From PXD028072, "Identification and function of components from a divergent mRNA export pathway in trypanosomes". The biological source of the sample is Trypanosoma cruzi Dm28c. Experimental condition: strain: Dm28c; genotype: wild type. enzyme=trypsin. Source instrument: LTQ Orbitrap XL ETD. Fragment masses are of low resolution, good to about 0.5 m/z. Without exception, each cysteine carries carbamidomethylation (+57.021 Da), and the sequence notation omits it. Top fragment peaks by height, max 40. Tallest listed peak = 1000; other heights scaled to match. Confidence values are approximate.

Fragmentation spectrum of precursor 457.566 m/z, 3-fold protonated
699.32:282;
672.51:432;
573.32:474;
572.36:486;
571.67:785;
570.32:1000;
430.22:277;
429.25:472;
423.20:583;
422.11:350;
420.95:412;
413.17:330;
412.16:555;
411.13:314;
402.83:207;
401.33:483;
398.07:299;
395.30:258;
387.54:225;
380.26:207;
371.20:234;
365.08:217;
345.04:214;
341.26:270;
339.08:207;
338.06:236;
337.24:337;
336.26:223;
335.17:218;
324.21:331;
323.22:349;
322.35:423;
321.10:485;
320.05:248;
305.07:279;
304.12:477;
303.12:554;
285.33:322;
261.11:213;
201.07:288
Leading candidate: DIKTDVEFFEK, very high
Modified residues: none; Chemical formula: C63H95N13O21; Calculated monoisotopic mass: 1369.6765 Da; Bond coverage: 4 of 10
Identified fragments: {"y3": 423.20, "y4": 570.32, "y5": 699.32, "y9++": 571.67, "b7++": 401.33, "y5-H2O++": 341.26, "a2": 201.07}